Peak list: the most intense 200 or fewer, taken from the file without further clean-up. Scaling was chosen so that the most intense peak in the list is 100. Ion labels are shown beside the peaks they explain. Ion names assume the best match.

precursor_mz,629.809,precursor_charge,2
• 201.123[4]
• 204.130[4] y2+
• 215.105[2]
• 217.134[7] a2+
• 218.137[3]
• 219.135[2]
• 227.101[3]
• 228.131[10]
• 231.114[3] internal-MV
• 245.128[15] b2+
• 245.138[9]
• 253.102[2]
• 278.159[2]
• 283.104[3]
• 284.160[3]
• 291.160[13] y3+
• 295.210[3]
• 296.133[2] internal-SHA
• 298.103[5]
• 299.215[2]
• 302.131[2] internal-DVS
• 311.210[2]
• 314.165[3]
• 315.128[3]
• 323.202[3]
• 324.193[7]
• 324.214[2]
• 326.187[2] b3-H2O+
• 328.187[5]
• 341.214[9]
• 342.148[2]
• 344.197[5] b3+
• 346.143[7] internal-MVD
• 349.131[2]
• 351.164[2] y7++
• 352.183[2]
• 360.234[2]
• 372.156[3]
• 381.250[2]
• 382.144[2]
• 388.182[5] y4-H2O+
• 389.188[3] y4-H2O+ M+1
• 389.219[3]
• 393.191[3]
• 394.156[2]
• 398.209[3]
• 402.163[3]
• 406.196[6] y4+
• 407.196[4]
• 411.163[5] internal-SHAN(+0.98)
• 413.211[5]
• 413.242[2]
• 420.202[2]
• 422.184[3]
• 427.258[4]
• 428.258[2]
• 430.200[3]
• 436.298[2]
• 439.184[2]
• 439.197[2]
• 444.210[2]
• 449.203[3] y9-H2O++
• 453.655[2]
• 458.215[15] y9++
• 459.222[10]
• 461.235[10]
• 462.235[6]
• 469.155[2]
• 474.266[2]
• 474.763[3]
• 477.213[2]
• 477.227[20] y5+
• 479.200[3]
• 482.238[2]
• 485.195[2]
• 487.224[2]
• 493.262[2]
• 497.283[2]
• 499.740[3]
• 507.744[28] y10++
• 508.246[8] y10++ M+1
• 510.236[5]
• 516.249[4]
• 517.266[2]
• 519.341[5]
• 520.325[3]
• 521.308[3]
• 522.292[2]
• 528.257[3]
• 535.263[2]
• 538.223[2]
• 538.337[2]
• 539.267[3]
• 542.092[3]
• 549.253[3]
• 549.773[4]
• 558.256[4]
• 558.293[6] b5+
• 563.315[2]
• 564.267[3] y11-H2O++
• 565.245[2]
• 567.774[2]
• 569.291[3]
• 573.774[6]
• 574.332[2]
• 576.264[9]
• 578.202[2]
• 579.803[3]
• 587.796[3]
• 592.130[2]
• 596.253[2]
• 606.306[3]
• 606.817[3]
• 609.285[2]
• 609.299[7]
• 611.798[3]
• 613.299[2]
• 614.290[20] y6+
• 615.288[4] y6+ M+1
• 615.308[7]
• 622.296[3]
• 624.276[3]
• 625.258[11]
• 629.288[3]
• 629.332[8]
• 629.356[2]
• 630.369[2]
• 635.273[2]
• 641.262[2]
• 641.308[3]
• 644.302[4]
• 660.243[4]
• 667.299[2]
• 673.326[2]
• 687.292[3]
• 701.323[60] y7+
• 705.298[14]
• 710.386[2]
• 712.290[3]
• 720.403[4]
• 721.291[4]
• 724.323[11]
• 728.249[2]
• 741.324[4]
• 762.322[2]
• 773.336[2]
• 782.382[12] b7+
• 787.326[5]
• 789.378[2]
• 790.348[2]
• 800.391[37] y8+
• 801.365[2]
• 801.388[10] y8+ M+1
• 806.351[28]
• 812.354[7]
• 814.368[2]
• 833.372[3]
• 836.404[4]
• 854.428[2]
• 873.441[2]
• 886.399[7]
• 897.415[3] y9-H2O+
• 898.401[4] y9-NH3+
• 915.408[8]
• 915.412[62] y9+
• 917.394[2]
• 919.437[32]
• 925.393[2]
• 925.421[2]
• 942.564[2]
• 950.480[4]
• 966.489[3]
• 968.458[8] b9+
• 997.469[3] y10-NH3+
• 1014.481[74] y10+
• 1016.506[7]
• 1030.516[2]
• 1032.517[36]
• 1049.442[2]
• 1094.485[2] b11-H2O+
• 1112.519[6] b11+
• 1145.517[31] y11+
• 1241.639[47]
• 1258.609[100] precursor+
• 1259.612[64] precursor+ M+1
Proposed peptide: LMVDVSHAN(+0.98)SGK, possible, 50% or IMVDVSHAN(+0.98)SGK, possible, 50%

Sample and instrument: Taxon: Caulobacter vibrioides NA1000. Recorded for this sample: strain: NA1000; material: whole cells. The proteins were cleaved with trypsin. Recorded on timsTOF Pro.